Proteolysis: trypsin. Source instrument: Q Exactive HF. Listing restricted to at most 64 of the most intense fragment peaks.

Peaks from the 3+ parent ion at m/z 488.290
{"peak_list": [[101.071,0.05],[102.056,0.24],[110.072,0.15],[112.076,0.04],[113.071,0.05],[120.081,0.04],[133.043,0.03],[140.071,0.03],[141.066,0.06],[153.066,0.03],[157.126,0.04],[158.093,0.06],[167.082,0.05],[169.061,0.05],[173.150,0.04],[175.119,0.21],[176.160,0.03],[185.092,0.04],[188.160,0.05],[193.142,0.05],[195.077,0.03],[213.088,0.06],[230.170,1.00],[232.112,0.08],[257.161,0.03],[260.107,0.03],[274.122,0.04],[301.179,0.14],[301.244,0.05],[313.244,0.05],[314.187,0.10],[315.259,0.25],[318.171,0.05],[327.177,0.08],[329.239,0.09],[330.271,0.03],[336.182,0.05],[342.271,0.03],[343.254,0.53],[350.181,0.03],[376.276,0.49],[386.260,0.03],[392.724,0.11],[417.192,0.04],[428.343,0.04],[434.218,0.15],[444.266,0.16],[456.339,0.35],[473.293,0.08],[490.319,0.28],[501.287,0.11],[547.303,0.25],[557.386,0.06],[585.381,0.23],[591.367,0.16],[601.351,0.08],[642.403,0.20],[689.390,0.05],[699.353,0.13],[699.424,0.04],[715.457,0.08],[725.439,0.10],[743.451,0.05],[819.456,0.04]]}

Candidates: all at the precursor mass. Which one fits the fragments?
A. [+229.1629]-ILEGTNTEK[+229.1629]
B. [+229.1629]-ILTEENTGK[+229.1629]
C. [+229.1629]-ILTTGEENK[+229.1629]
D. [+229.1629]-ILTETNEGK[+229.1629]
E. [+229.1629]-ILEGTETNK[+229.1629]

[+229.1629]-ILEGTETNK[+229.1629], choice E. Counting the matched b and y ions gives 6 for A, 4 for B, 6 for C, 4 for D and 8 for E.

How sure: very high
Ions assigned:
E immonium: 102.056
cleaved tag: 230.170
a1: 315.259
b1: 343.254
y1: 376.276
a2: 428.343
b2: 456.339
y2-NH3: 473.293
y2: 490.319
a3: 557.386
b3: 585.381
y3: 591.367
b4: 642.403
a5: 715.457
b5-H2O: 725.439
b5: 743.451